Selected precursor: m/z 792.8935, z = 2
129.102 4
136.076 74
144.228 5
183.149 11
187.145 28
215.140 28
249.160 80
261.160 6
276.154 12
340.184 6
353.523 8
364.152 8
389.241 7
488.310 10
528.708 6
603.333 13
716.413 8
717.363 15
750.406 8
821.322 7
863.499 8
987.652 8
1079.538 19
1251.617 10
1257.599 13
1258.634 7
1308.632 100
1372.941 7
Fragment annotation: 276.154 (y2) | 389.241 (y3) | 488.310 (y4) | 603.333 (y5) | 716.413 (y6) | 863.499 (y7) | 1251.617 (y11) | 1308.632 (y12) | 129.102 (y1-18) | 249.160 (a2) | 261.160 (internal-FI) | 364.152 (internal-SEF) | 136.076 (imm Y)
Proposed sequence: LYGGDSEFIDVLEK
Match confidence: confident, 99%
Mods: none
Monoisotopic mass: 1583.7719 Da
Mass error: +0.3 ppm
Bonds covered: 8 of 13
Observed mass: 1583.772 Da

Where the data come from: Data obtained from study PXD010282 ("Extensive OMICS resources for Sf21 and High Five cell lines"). The study covers Spodoptera frugiperda and Trichoplusia ni. Recorded for this sample: strain: High Five; material: cells; extract: tryptic peptides, high pH reversed-phase prefractionated; method: MaxQuant Andromeda peak list, HCD FTMS. Digest: trypsin. Peaks come from MaxQuant's processed lists, in which most multiply charged fragments are given as 1+.